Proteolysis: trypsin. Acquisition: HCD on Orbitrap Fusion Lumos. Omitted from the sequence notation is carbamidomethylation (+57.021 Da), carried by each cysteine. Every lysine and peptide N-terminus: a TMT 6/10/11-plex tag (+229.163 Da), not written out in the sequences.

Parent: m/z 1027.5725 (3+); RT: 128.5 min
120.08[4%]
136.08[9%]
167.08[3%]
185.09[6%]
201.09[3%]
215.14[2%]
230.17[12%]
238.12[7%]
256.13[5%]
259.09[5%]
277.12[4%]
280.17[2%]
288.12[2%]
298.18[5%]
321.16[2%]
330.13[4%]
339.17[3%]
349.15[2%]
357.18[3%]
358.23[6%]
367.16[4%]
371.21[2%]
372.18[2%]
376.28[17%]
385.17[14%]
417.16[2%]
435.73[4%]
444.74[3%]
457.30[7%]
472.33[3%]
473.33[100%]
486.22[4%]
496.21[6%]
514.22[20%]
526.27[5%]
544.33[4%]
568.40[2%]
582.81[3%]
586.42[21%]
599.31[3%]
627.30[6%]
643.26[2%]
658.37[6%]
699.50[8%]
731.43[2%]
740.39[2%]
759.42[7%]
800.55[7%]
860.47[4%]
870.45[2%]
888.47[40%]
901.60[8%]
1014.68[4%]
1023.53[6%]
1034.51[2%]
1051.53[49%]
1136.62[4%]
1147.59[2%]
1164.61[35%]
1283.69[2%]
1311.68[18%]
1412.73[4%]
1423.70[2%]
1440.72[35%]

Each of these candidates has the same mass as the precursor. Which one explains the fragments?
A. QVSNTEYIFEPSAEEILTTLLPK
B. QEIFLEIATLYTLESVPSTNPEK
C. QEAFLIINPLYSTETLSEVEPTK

Result: A, QVSNTEYIFEPSAEEILTTLLPK. How many b and y ions does each candidate match? 17 for A, 2 for B and 2 for C.

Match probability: 99%
Fragment matches:
mz,ion
120.08,imm F
136.08,imm Y
167.08,internal PS-H2O
185.09,internal PS
201.09,internal AE
215.14,internal LT
230.17,tag ion
238.12,internal PSA-H2O
256.13,internal PSA
259.09,internal EE
277.12,internal FE
288.12,internal SAE
330.13,internal AEE
358.23,b1
372.18,internal EEI
376.28,y1
385.17,internal EPSA
417.16,internal SAEE
457.30,b2
473.33,y2
514.22,internal PSAEE
544.33,b3
568.40,y3-H2O
586.42,y3
627.30,internal PSAEEI
658.37,b4
699.50,y4
731.43,a5
759.42,b5
800.55,y5
860.47,a6
870.45,b6-H2O
888.47,b6
901.60,y6
1014.68,y7
1023.53,a7
1034.51,b7-NH3
1051.53,b7
1136.62,a8
1147.59,b8-NH3
1164.61,b8
1283.69,a9
1311.68,b9
1412.73,a10
1423.70,b10-NH3
1440.72,b10